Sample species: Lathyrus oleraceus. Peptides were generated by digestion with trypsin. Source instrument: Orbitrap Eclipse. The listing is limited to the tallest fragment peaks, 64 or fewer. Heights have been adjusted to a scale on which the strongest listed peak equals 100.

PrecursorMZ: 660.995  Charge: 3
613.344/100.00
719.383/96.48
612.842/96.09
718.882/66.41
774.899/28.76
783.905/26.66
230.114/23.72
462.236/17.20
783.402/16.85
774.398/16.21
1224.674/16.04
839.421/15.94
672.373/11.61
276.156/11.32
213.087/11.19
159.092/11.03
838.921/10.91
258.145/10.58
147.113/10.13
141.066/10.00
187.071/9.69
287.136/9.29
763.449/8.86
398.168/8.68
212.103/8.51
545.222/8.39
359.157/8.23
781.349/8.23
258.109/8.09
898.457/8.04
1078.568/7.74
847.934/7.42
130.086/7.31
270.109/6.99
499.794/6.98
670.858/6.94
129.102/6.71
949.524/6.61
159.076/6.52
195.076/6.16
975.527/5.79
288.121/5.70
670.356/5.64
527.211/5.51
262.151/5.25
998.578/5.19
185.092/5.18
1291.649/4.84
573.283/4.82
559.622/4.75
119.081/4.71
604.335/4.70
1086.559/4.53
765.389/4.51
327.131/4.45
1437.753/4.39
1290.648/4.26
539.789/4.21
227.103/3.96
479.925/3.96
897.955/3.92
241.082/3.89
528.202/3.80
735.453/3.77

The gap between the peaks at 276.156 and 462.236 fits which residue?
Subtraction gives 186.080, which matches the residue mass of tryptophan (W) (186.079).

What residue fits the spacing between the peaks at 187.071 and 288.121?
The interval measures 101.050 and matches threonine (T), residue mass 101.048.

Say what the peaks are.
y1 +K at 147.113, y2 +E at 276.156, y3 +W at 462.236, y5 +PI at 672.373, y8 +GRI at 998.578, y8²⁺ at 499.794, y10 +PE at 1224.674, y10²⁺ at 612.842, y11²⁺ +D at 670.356, y12²⁺ +P at 718.882, y13²⁺ +E at 783.402, y15²⁺ +TQ at 897.955, b2 +AD at 187.071, b3 +T at 288.121, b5 +QE at 545.222, y1-H2O at 129.102, y1-NH3 at 130.086, y2-H2O at 258.145, y13-H2O²⁺ at 774.398, y14-NH3²⁺ at 838.921, b3-H2O at 270.109, b4-H2O at 398.168, b5-H2O at 527.211, a2 at 159.076, int(PD-CO) at 185.092, int(TQ-H2O) at 212.103, int(PD) at 213.087, int(EP) at 227.103, int(TQ) at 230.114, int(QE) at 258.109, int(TQE) at 359.157, immonium W at 159.092, y10²⁺ M+1 at 613.344, y11²⁺ M+1 at 670.858, y12²⁺ M+1 at 719.383, y13-H2O²⁺ M+1 at 774.899, y13²⁺ M+1 at 783.905, y14-NH3²⁺ M+1 at 839.421, y15²⁺ M+1 at 898.457

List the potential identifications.
1) ADTQEPDPEGRIPIWEK (confidence 99%)

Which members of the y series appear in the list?
y1, y2, y3, y5, y8, y10, y11, y12, y13 and y15.

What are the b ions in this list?
b2, b3 and b5.

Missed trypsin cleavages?
Count: 1. Location: after R11.

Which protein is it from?
Thylakoid lumenal 29 kDa protein (KIW84_022219, A0A9D4YA34, Pisum sativum), residues 237 to 253.